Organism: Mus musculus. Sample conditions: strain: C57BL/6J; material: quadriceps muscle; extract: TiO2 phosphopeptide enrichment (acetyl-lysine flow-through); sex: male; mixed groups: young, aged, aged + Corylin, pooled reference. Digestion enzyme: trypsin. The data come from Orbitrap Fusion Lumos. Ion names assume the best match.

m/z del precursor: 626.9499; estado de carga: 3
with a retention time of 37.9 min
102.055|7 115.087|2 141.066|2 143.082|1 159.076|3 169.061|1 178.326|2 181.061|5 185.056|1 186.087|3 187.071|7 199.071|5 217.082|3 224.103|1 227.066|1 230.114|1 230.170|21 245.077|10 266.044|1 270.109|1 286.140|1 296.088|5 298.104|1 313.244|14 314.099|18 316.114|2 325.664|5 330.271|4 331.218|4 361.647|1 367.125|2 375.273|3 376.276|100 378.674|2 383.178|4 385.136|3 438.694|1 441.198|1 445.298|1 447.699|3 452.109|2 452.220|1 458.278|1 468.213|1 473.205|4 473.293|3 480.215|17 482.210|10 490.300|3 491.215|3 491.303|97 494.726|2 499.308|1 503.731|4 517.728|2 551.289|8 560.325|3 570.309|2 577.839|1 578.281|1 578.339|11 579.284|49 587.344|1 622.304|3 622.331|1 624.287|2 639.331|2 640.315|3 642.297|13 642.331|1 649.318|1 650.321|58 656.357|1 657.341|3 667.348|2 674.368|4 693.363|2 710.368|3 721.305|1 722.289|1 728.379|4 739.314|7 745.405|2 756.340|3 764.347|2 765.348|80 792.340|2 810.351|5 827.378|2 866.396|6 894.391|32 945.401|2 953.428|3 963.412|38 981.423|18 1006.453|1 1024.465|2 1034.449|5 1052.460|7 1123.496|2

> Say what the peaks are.
y1 +K[TMT6plex] = 376.28, y2 +D = 491.30, y3 +C[Trioxidation] = 642.30, y4 +N = 756.34, y4^2 = 378.67, y5 +A = 827.38, b1 +[TMT6plex]-T = 331.22, b2 +C[Methylthio] = 480.22, b3 +V = 579.28, b4 +A = 650.32, b5 +D = 765.35, b6 +E = 894.39, b7 +S = 981.42, b8 +A = 1052.46, b9 +A = 1123.50, y2-H2O = 473.29, y3-H2O = 624.29, y4-NH3 = 739.31, y5-NH3 = 810.35, y6-NH3^2 = 441.20, b7-H2O = 963.41, b8-H2O = 1034.45, a2 = 452.22, a3 = 551.29, a4 = 622.33, a6 = 866.40, a7 = 953.43, a8 = 1024.47, internal AA-CO = 115.09, internal SA-H2O = 141.07, internal AA = 143.08, internal SA = 159.08, internal AN = 186.09, internal AD = 187.07, internal ES-H2O = 199.07, internal ES = 217.08, internal DE-H2O = 227.07, internal SAA = 230.11, internal DE = 245.08, internal NC[Trioxidation] = 266.04, internal VAD = 286.14, internal ADE-H2O = 298.10, internal ADE = 316.11, internal ANC[Trioxidation]D = 452.11, imm E = 102.06, intact tag = 230.17

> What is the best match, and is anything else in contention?
[TMT6plex]-TC[Methylthio]VADESAANC[Trioxidation]DK[TMT6plex]
Posterior probability: 90%
Could also be: n/a

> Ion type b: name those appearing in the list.
b1, b2, b3, b4, b5, b6, b7, b8 and b9.

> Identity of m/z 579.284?
m/z 579.284 corresponds to b3, i.e. the first 3 residues (TCV), charge 1+.